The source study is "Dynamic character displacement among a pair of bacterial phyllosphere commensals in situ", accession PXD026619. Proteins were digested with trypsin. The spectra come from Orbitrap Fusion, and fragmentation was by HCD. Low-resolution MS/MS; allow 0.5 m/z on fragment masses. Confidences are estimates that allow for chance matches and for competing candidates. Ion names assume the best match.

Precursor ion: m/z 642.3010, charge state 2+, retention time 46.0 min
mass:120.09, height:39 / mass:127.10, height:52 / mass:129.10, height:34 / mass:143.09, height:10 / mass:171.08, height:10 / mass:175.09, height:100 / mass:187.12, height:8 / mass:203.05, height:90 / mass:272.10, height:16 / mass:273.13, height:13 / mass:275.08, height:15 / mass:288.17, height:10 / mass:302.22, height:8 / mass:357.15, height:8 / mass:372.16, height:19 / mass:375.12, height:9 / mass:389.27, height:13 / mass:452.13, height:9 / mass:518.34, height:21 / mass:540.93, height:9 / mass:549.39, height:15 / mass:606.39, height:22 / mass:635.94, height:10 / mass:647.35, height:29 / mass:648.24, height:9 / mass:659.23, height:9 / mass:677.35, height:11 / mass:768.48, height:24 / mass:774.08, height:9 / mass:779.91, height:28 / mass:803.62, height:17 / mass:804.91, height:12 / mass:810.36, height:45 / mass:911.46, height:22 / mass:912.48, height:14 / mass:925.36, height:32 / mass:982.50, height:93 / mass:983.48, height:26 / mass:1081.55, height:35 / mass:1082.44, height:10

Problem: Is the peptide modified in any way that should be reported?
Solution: No, none.

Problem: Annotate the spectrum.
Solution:
175.09 → y1+ or a2+
982.50 → y8+
203.05 → b2+
810.36 → y6+
1081.55 → y9+
925.36 → y7+
647.35 → y5+
983.48 → y8+ 13C
518.34 → y4+
372.16 → y3-NH3+
389.27 → y3+
288.17 → y2+
1082.44 → y9+ 13C
648.24 → y5+ 13C
302.22 → b3+

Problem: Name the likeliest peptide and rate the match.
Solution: AMVGDYEETIR
How sure: high
Alternative assignments: none

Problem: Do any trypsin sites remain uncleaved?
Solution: None were missed.

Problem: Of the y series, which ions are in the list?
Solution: y2, y3, y4, y5, y6, y7, y8 and y9.

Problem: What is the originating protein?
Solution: DUF1800 domain-containing protein (N4G62_03955, A0ABU5LMM1, Sphingomonas sanguinis), residues 163 to 173; the same sequence is also encoded elsewhere (other genes: 4).